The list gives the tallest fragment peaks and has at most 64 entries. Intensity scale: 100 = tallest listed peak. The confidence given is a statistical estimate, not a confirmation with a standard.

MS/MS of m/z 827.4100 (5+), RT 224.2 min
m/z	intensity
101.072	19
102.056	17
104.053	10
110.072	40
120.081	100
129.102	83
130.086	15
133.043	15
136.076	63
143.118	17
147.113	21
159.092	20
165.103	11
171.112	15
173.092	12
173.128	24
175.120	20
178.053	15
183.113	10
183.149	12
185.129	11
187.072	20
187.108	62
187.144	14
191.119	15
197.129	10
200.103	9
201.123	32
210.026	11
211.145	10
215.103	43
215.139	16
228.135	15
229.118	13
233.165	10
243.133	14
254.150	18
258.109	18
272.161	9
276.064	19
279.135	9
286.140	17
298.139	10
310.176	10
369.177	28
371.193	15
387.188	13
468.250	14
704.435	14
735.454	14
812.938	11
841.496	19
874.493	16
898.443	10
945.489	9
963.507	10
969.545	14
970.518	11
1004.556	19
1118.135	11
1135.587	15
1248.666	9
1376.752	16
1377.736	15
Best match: DVATVAFC[Carbamidomethyl]DAQSTQEIHEKVLN[Deamidated]EAVGALMYHTITLTR - 35%; DVATVAFC[Carbamidomethyl]DAQ[Deamidated]STQEIHEKVLNEAVGALMYHTITLTR - 20%; DVATVAFC[Carbamidomethyl]DAQSTQ[Deamidated]EIHEKVLNEAVGALMYHTITLTR - 20%; DVATVAFC[Carbamidomethyl]DAQSTQEIHEKVLNEAVGALMYHTITLTR isolated at M+1 - 15%
From protein: C-terminal-binding protein 1 (CTBP1, Q13363)
Residues: 47-83
Protein's organism: Homo sapiens
Annotation (first sequence):
mz,ion
101.072,immonium Q
102.056,immonium E
104.053,immonium M
110.072,immonium H
120.081,immonium F
133.043,immonium C(cam)
136.076,immonium Y
143.118,int VA-28
171.112,int VA
173.092,int AT
173.128,int TV-28
175.120,y1
183.113,int TV-18
185.129,int AL
187.072,int DA
187.108,a2
187.144,int TI-28
197.129,int TI-18
200.103,int AQ
201.123,int TV
215.103,b2
215.139,int TI
228.135,int AVG
229.118,int LN[Deamidated]
243.133,int EI
254.150,int VAT-18
258.109,int QE
272.161,int VAT
276.064,int C[Carbamidomethyl]D
286.140,b3
369.177,b4-18
371.193,int QEI
387.188,b4
468.250,b5-18
704.435,y6
841.496,y7
1004.556,y8
1135.587,y9
1248.666,y10
1376.752,y12

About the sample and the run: Origin (species): Homo sapiens. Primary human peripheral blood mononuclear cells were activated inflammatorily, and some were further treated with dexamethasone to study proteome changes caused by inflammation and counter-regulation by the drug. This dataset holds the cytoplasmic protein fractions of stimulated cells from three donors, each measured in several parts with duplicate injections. Experimental condition: material: peripheral blood mononuclear cells; treatment: inflammatory stimulation; extract: cytoplasmic protein fraction; method: Q Exactive, shotgun LC-MS/MS. The peptides result from digestion with trypsin. The experiment used HCD for fragmentation.